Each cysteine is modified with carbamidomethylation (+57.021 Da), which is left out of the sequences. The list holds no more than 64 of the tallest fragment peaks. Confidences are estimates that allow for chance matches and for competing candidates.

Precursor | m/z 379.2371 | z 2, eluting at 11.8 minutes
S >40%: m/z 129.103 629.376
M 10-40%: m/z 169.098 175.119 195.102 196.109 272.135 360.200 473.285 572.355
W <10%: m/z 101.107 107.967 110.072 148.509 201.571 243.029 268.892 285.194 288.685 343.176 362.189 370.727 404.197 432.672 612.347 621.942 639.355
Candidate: KGVLANR (confidence 99%)
PTMs: none
Calculated monoisotopic mass: 756.4606 Da
Backbone bonds with an ion: 5 of 6
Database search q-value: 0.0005
Protein match: Dehydrogenase/reductase SDR family member 2, mitochondrial (DHRS2, Q13268)
Organism: Homo sapiens
Order not fixed by the main ion series: A5-N6
Peak identities: 175.119: y1 +R; 360.200: y3 +AN; 473.285: y4 +L; 572.355: y5 +V; 629.376: y6 +G; 285.194: b3 +KGV; 272.135: y2-NH3; 343.176: y3-NH3; 612.347: y6-NH3; 169.098: b2-NH3; 101.107: a1; 370.727: prec-NH3^2

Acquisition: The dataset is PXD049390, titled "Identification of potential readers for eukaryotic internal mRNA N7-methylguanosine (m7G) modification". In terms of species, the sample is from Homo sapiens. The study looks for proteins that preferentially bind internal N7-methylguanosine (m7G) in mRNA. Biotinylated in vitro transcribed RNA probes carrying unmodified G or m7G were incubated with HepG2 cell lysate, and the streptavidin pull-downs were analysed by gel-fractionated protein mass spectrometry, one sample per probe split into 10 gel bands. Recorded for this sample: strain: HepG2; material: cell lysate; extract: biotinylated RNA probe streptavidin pull-down; fraction: gel band 09. Digest: trypsin. Instrument of acquisition: Orbitrap Fusion Lumos.